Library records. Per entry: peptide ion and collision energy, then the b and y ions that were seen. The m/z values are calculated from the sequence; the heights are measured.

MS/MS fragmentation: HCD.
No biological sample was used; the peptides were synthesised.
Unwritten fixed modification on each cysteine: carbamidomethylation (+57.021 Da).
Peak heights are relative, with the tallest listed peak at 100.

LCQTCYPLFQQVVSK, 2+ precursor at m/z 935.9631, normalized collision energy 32
[147.113,5.0%] "y1", [234.145,20.0%] "y2", [274.122,37.0%] "b2", [333.213,17.0%] "y3"
[402.181,12.0%] "b3", [432.282,10.0%] "y4", [503.228,8.0%] "b4", [523.306,4.0%] "y9^2"
[560.340,10.0%] "y5", [663.259,3.0%] "b5", [688.399,13.0%] "y6", [826.322,4.0%] "b6"
[835.467,17.0%] "y7", [923.375,2.0%] "b7", [948.551,5.0%] "y8", [1045.604,100.0%] "y9"
[1208.667,27.0%] "y10", [1368.698,17.0%] "y11", [1469.746,15.0%] "y12", [1597.804,5.0%] "y13"
[1757.835,1.0%] "y14"

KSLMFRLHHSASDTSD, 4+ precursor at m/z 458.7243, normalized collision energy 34
[134.045,100.0%] "y1", [216.134,2.1%] "b2", [221.077,23.7%] "y2", [413.226,5.2%] "b10^3"
[436.905,4.1%] "b11^3", [465.915,6.2%] "b12^3", [504.258,19.6%] "b13^3", [507.289,7.2%] "b8^2"
[537.940,2.1%] "b14^3", [575.819,12.4%] "b9^2", [619.335,8.2%] "b10^2", [654.853,7.2%] "b11^2"
[698.369,4.1%] "b12^2", [755.883,21.6%] "b13^2", [806.407,2.1%] "b14^2", [1013.571,4.1%] "b8"

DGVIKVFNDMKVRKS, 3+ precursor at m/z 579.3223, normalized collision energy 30
[106.050,5.0%] "y1", [173.056,12.0%] "b2", [234.145,4.0%] "y2", [272.124,74.0%] "b3"
[309.208,12.0%] "y5^2", [374.729,100.0%] "y6^2", [385.208,12.0%] "b4", [390.246,9.0%] "y3"
[432.242,6.0%] "y7^2", [437.245,1.0%] "b8^2", [489.314,35.0%] "y4", [494.759,2.0%] "b9^2"
[513.303,3.0%] "b5", [562.798,31.0%] "y9^2", [612.332,65.0%] "y10^2", [617.409,35.0%] "y5"
[673.860,2.0%] "b12^2", [676.379,91.0%] "y11^2", [732.921,85.0%] "y12^2", [748.450,11.0%] "y6"
[751.911,1.0%] "b13^2", [759.440,4.0%] "b7", [782.456,5.0%] "y13^2", [815.958,1.0%] "b14^2"
[863.477,6.0%] "y7", [873.483,5.0%] "b8", [977.520,5.0%] "y8", [988.510,23.0%] "b9"
[1119.550,2.0%] "b10", [1124.588,4.0%] "y9", [1223.656,2.0%] "y10"

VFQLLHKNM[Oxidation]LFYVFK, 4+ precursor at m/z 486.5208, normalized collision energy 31
[147.113,58.0%] "y1", [197.128,12.0%] "y3^2", [247.144,16.0%] "b2", [278.660,3.0%] "y4^2"
[294.181,100.0%] "y2", [375.203,11.0%] "b3", [393.250,32.0%] "y3", [448.237,3.0%] "y10^3"
[485.932,3.0%] "y11^3", [556.313,55.0%] "y4", [564.305,4.0%] "b9^2", [566.313,10.0%] "y13^3"
[603.323,17.0%] "y9^2", [615.336,60.0%] "y14^3", [671.852,68.0%] "y10^2", [694.381,9.0%] "b11^2"
[703.381,45.0%] "y5", [728.394,47.0%] "y11^2", [775.913,4.0%] "b12^2", [784.937,58.0%] "y12^2"
[816.465,19.0%] "y6", [848.966,13.0%] "y13^2", [963.501,4.0%] "y7", [1077.544,14.0%] "y8"
[1205.639,6.0%] "y9"

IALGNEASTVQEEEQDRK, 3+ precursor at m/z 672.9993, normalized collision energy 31
[147.113,6.0%] "y1", [185.128,90.0%] "b2", [298.213,5.0%] "b3", [303.214,27.0%] "y2"
[355.234,2.0%] "b4", [418.241,5.0%] "y3", [467.217,1.0%] "y7^2", [531.247,4.0%] "y8^2"
[546.299,10.0%] "y4", [580.781,7.0%] "y9^2", [598.320,1.0%] "b6", [631.305,9.0%] "y10^2"
[674.821,30.0%] "y11^2", [675.342,34.0%] "y5", [710.339,49.0%] "y12^2", [774.860,22.0%] "y13^2"
[804.385,18.0%] "y6", [831.882,26.0%] "y14^2", [860.393,100.0%] "y15^2", [916.935,63.0%] "y16^2"
[933.427,28.0%] "y7", [952.453,38.0%] "y17^2", [1061.486,40.0%] "y8", [1160.554,14.0%] "y9"
[1261.602,15.0%] "y10", [1348.634,21.0%] "y11", [1419.671,10.0%] "y12"

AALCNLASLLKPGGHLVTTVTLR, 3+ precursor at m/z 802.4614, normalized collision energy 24
[256.166,8.7%] "b3", [416.196,4.3%] "b4", [530.239,8.7%] "b5", [625.864,47.8%] "y12^2"
[643.323,17.4%] "b6", [689.912,34.8%] "y13^2", [690.414,34.8%] "y6", [714.360,8.7%] "b7"
[746.454,30.4%] "y14^2", [789.483,17.4%] "y7", [801.392,4.3%] "b8", [802.996,13.0%] "y15^2"
[808.951,17.4%] "b16^2", [846.512,78.3%] "y16^2", [858.485,8.7%] "b17^2", [882.031,100.0%] "y17^2"
[902.567,8.7%] "y8", [938.573,26.1%] "y18^2", [995.594,47.8%] "y19^2", [1027.560,4.3%] "b10"
[1075.609,56.5%] "y20^2", [1132.151,13.0%] "y21^2", [1250.722,34.8%] "y12"

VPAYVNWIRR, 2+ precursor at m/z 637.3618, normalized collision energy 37
[175.119,43.0%] "y1", [197.128,16.0%] "b2", [268.166,11.0%] "b3", [331.220,2.0%] "y2"
[372.717,2.0%] "y5^2", [422.251,3.0%] "y6^2", [431.229,13.0%] "b4", [444.304,2.0%] "y3"
[503.783,7.0%] "y7^2", [530.297,2.0%] "b5", [539.301,6.0%] "y8^2", [587.828,100.0%] "y9^2"
[630.383,4.0%] "y4", [644.340,2.0%] "b6", [744.426,8.0%] "y5", [843.495,7.0%] "y6"
[943.504,2.0%] "b8", [1006.558,6.0%] "y7", [1077.595,9.0%] "y8", [1099.605,5.0%] "b9"
[1174.648,4.0%] "y9"

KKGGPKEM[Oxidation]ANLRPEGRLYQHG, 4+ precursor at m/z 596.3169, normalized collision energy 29
[129.102,43.4%] "b2^2", [213.098,6.6%] "y2", [257.197,13.2%] "b2", [371.240,1.3%] "b4"
[415.717,34.2%] "y7^2", [442.915,1.3%] "b12^3", [528.765,1.3%] "y9^2", [553.279,3.9%] "y14^3"
[585.819,3.9%] "b11^2", [617.304,1.3%] "y5", [638.992,1.3%] "y16^3", [663.869,1.3%] "b12^2"
[671.343,11.8%] "y17^3", [681.370,3.9%] "b18^3", [690.350,6.6%] "y18^3", [709.357,100.0%] "y19^3"
[720.379,2.6%] "y12^2", [724.057,27.6%] "b19^3", [752.055,67.1%] "y20^3", [755.897,3.9%] "y13^2"
[776.917,15.8%] "b14^2", [829.415,2.6%] "y14^2", [893.936,2.6%] "y15^2", [957.984,1.3%] "y16^2"

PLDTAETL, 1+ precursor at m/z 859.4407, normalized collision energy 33
[132.102,2.0%] "y1", [211.144,24.0%] "b2", [233.150,7.0%] "y2", [326.171,100.0%] "b3"
[427.219,42.0%] "b4", [498.256,32.0%] "b5", [627.298,36.0%] "b6", [728.346,28.0%] "b7"

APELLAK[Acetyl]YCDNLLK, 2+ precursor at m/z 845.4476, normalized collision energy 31
[147.113,27.0%] "y1", [169.097,28.0%] "b2", [260.197,23.0%] "y2", [298.140,68.0%] "b3"
[383.229,27.0%] "b7^2", [411.224,56.0%] "b4", [487.324,16.0%] "y4", [524.308,36.0%] "b5"
[595.345,18.0%] "b6", [762.381,28.0%] "y6", [809.929,7.0%] "y13^2", [925.445,66.0%] "y7"
[928.514,8.0%] "b8", [1095.550,41.0%] "y8", [1166.587,100.0%] "y9", [1279.672,49.0%] "y10"
[1392.755,8.0%] "y11", [1521.798,8.0%] "y12"

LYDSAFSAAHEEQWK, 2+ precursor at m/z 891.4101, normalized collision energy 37
[147.113,63.3%] "y1", [277.155,90.0%] "b2", [333.192,70.0%] "y2", [392.182,83.3%] "b3"
[590.293,70.0%] "y4", [719.336,80.0%] "y5", [725.318,16.7%] "b13^2", [856.395,100.0%] "y6"
[927.432,63.3%] "y7", [998.469,60.0%] "y8", [1063.484,13.3%] "b10", [1085.501,100.0%] "y9"
[1232.569,70.0%] "y10", [1303.607,23.3%] "y11", [1390.639,26.7%] "y12", [1505.666,36.7%] "y13"

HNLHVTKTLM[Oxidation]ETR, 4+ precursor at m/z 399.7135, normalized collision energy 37
[175.119,36.0%] "y1", [251.630,40.0%] "b4^2", [252.109,100.0%] "b2", [276.167,89.0%] "y2"
[301.164,10.0%] "b5^2", [311.175,2.0%] "b8^3", [351.688,5.0%] "b6^2", [365.193,77.0%] "b3"
[405.209,50.0%] "y3", [415.735,11.0%] "b7^2", [447.739,7.0%] "y7^2", [466.259,9.0%] "b8^2"
[498.263,2.0%] "y8^2", [502.252,44.0%] "b4", [552.245,18.0%] "y4", [601.320,43.0%] "b5"
[665.329,11.0%] "y5", [702.368,75.0%] "b6", [766.376,28.0%] "y6", [830.463,13.0%] "b7"
[894.471,2.0%] "y7", [931.511,12.0%] "b8"

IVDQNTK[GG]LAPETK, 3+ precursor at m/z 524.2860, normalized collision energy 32
[147.113,7.0%] "y1", [213.160,18.0%] "b2", [237.632,2.0%] "y4^2", [248.160,34.0%] "y2"
[328.187,3.0%] "b3", [377.203,4.0%] "y3", [450.761,4.0%] "y7^2", [456.245,9.0%] "b4"
[474.256,100.0%] "y4", [501.285,5.0%] "y8^2", [545.293,47.0%] "y5", [549.301,2.0%] "b9^2"
[558.306,2.0%] "y9^2", [570.288,3.0%] "b5", [622.336,3.0%] "y10^2", [658.377,41.0%] "y6"
[671.336,9.0%] "b6", [679.849,11.0%] "y11^2", [729.383,7.0%] "y12^2", [900.515,12.0%] "y7"
[913.474,3.0%] "b7", [1001.563,9.0%] "y8", [1097.595,1.0%] "b9", [1115.605,10.0%] "y9"

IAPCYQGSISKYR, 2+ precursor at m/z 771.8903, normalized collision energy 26
[185.128,1.0%] "b2", [553.309,2.0%] "y4", [631.303,3.0%] "y10^2", [679.830,100.0%] "y11^2"
[715.348,8.0%] "y12^2", [810.447,4.0%] "y7", [938.505,3.0%] "y8", [1101.569,4.0%] "y9"
[1261.599,1.0%] "y10", [1358.652,3.0%] "y11"